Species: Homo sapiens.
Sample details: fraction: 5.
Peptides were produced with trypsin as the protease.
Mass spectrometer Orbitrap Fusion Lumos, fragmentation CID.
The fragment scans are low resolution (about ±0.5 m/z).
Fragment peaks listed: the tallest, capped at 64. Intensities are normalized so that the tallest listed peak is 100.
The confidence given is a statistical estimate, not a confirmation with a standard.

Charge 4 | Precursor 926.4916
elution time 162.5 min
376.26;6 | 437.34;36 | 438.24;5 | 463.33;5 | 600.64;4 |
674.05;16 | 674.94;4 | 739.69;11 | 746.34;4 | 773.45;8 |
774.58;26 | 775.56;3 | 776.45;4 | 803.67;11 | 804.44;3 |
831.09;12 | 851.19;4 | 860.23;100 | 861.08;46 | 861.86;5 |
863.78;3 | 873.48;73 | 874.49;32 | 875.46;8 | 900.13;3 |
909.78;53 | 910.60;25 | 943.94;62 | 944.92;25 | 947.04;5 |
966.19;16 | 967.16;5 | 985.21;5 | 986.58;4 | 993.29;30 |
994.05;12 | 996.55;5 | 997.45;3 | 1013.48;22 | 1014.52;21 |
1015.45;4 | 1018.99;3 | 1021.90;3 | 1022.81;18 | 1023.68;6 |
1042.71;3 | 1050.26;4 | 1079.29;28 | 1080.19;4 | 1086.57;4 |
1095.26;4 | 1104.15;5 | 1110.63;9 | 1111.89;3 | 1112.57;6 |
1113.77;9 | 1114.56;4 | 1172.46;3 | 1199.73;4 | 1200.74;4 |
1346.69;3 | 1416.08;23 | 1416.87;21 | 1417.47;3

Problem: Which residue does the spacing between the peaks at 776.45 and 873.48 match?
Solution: The peaks are 97.03 apart, matching proline (P) with residue mass 97.05.

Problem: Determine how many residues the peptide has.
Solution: 28 residues.

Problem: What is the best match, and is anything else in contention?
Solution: [TMT6plex]-ITSEISPELFMQLVPQYYFSNLPPSESK[TMT6plex] (prob. 0.99)

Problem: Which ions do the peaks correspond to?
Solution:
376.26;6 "y1" | 437.34;36 "y6++" | 438.24;5 "unassigned" | 463.33;5 "y2" | 600.64;4 "unassigned" |
674.05;16 "b10++" | 674.94;4 "unassigned" | 739.69;11 "b11++" | 746.34;4 "unassigned" | 773.45;8 "b5" |
774.58;26 "unassigned" | 775.56;3 "unassigned" | 776.45;4 "y5" | 803.67;11 "b12++" | 804.44;3 "unassigned" |
831.09;12 "y12++" | 851.19;4 "unassigned" | 860.23;100 "b13++ or b6" | 861.08;46 "unassigned" | 861.86;5 "unassigned" |
863.78;3 "unassigned" | 873.48;73 "y6" | 874.49;32 "y6 iso1" | 875.46;8 "unassigned" | 900.13;3 "unassigned" |
909.78;53 "b14++" | 910.60;25 "unassigned" | 943.94;62 "y14++" | 944.92;25 "unassigned" | 947.04;5 "unassigned" |
966.19;16 "unassigned" | 967.16;5 "unassigned" | 985.21;5 "unassigned" | 986.58;4 "y7" | 993.29;30 "y15++" |
994.05;12 "unassigned" | 996.55;5 "unassigned" | 997.45;3 "unassigned" | 1013.48;22 "b16-H2O++ or b16-NH3++" | 1014.52;21 "unassigned" |
1015.45;4 "unassigned" | 1018.99;3 "unassigned" | 1021.90;3 "unassigned" | 1022.81;18 "unassigned" | 1023.68;6 "unassigned" |
1042.71;3 "unassigned" | 1050.26;4 "unassigned" | 1079.29;28 "unassigned" | 1080.19;4 "unassigned" | 1086.57;4 "b8" |
1095.26;4 "unassigned" | 1104.15;5 "unassigned" | 1110.63;9 "unassigned" | 1111.89;3 "unassigned" | 1112.57;6 "unassigned" |
1113.77;9 "y17++" | 1114.56;4 "unassigned" | 1172.46;3 "unassigned" | 1199.73;4 "b9" | 1200.74;4 "unassigned" |
1346.69;3 "b10" | 1416.08;23 "b22++" | 1416.87;21 "unassigned" | 1417.47;3 "unassigned"

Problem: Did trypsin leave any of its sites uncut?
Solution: Zero missed sites.

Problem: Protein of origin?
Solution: Putative pre-mRNA-splicing factor ATP-dependent RNA helicase DHX32 (DHX32, Q7L7V1), residues 680 to 707.